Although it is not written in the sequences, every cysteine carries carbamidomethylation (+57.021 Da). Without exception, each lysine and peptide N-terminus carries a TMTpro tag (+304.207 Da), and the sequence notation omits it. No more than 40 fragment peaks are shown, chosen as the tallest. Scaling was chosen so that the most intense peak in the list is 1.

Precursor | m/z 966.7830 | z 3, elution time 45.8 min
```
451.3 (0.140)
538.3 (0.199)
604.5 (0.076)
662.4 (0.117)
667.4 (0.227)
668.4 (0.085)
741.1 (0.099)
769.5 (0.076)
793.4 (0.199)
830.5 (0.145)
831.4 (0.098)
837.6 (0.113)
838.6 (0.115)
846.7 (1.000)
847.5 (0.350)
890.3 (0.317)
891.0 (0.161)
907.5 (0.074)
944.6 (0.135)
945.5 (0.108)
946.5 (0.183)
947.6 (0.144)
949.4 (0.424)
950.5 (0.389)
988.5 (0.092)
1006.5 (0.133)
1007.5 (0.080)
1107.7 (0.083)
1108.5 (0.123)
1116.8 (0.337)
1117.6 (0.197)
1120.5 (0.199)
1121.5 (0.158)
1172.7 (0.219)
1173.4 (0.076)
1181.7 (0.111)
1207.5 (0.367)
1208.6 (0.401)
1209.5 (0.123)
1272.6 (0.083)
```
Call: SYSNSYNSPGGGGGSDYNYESK, probability 0.99
Modifications: only the fixed ones
Calculated monoisotopic mass: 2897.3237 Da
Explained intensity: 56%
Backbone bonds with an ion: 11 of 21
From protein: Interleukin enhancer-binding factor 3 (ILF3, Q12906)
Position in protein: 785-806
Organism: Homo sapiens
Precursor neutral mass: 2897.327 Da
Residues the ladder does not order: S1-Y2, S3-Y6, P9-G10, G12-Y17
Peaks accounted for:
```
451.3 (0.140) "y1"
538.3 (0.199) "y2"
604.5 (0.076) "b8²⁺"
662.4 (0.117) "?"
667.4 (0.227) "y3"
668.4 (0.085) "y3+i"
741.1 (0.099) "y11²⁺"
769.5 (0.076) "y12²⁺"
793.4 (0.199) "?"
830.5 (0.145) "y4"
831.4 (0.098) "y4+i"
837.6 (0.113) "y14-H2O²⁺"
838.6 (0.115) "?"
846.7 (1.000) "y14²⁺"
847.5 (0.350) "?"
890.3 (0.317) "y15²⁺"
891.0 (0.161) "?"
907.5 (0.074) "?"
944.6 (0.135) "y5"
945.5 (0.108) "?"
946.5 (0.183) "?"
947.6 (0.144) "?"
949.4 (0.424) "?"
950.5 (0.389) "?"
988.5 (0.092) "b6-H2O"
1006.5 (0.133) "b6"
1007.5 (0.080) "b6+i"
1107.7 (0.083) "y6 or b19-H2O²⁺"
1108.5 (0.123) "?"
1116.8 (0.337) "b19²⁺"
1117.6 (0.197) "?"
1120.5 (0.199) "b7"
1121.5 (0.158) "b7+i"
1172.7 (0.219) "y20²⁺"
1173.4 (0.076) "?"
1181.7 (0.111) "?"
1207.5 (0.367) "b8"
1208.6 (0.401) "?"
1209.5 (0.123) "?"
1272.6 (0.083) "?"
```

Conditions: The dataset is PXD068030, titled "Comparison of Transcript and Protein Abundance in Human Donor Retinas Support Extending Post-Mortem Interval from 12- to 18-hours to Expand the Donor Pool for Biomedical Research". Organism: Homo sapiens. Retina punches were lysed in SDS/TEAB by bead beating and sonication, then S-Trap trypsin digested and TMTpro 16-plex labelled. The mixture was split into 20 online high-pH fractions, then run on low-pH 140-min RP LC on an Orbitrap Eclipse with SPS-MS3. The sample: material: retina (macular punch inferior to fovea); mixed in multiplex: post-mortem interval 12 h and 18 h, 7 donors; fraction: high pH fraction 21% acetonitrile. Proteins were proteolysed with trypsin. Run on Orbitrap Eclipse, fragmented with CID. Fragment masses are of low resolution, good to about 0.5 m/z.